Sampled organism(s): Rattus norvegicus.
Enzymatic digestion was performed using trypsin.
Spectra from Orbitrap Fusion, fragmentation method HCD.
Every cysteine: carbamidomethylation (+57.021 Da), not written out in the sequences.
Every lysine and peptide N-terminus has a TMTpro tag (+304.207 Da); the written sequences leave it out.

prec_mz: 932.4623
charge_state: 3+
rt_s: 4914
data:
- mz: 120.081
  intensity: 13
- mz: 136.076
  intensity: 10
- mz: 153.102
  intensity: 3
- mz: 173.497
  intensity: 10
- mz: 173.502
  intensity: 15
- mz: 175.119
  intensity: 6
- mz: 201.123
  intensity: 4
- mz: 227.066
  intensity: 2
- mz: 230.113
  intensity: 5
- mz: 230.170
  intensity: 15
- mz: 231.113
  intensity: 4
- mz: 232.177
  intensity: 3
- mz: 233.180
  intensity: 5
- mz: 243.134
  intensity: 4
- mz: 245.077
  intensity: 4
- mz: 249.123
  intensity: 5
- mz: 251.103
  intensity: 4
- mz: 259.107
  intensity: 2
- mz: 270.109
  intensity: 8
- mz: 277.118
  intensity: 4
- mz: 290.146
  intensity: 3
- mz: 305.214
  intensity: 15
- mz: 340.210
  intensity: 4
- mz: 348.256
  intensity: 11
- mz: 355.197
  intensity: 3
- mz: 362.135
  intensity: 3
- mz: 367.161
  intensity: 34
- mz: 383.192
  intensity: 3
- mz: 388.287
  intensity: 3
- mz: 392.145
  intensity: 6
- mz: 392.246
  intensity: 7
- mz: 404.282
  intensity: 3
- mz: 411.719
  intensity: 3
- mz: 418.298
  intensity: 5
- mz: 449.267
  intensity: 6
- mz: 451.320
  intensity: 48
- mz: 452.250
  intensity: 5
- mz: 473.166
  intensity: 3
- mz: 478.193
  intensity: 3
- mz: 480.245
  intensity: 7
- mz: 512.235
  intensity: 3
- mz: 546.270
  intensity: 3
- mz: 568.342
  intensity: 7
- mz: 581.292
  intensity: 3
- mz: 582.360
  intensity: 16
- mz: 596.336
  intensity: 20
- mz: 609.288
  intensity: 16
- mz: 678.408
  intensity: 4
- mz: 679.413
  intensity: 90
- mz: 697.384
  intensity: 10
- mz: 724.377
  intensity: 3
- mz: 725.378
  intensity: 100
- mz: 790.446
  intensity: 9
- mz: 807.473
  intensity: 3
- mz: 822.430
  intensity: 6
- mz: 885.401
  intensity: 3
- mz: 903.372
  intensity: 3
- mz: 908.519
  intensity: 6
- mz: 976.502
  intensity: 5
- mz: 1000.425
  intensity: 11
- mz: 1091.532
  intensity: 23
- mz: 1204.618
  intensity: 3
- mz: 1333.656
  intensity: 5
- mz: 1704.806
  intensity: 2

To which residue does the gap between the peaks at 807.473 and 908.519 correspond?
Gap 101.046: threonine (T), residue mass 101.048.

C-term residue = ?
Lysine, written K.

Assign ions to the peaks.
451.320 y1 +K; 582.360 y2 +M; 679.413 y3 +P; 340.210 y3^2; 807.473 y4 +Q; 908.519 y5 +T; 392.246 b1 +S; 449.267 b2 +G; 596.336 b3 +F; 725.378 b4 +E; 822.430 b5 +P; 976.502 b7 +PG; 1091.532 b8 +D; 1204.618 b9 +I; 1333.656 b10 +E; 790.446 y4-NH3; 568.342 a3; 697.384 a4; 227.066 int. ED-H2O; 230.113 int. TQ; 243.134 int. IE; 245.077 int. ED; 249.123 int. FE-CO; 259.107 int. FE-H2O; 270.109 int. PGD; 277.118 int. FE; 367.161 int. PPGD; 383.192 int. PGDI; 392.145 int. FED; 480.245 int. PPGDI; 512.235 int. PGDIE; 609.288 int. PPGDIE; 120.081 immonium F; 136.076 immonium Y; 305.214 tag ion

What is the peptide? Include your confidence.
SGFEPPGDIEFEDYTQPMK (99%)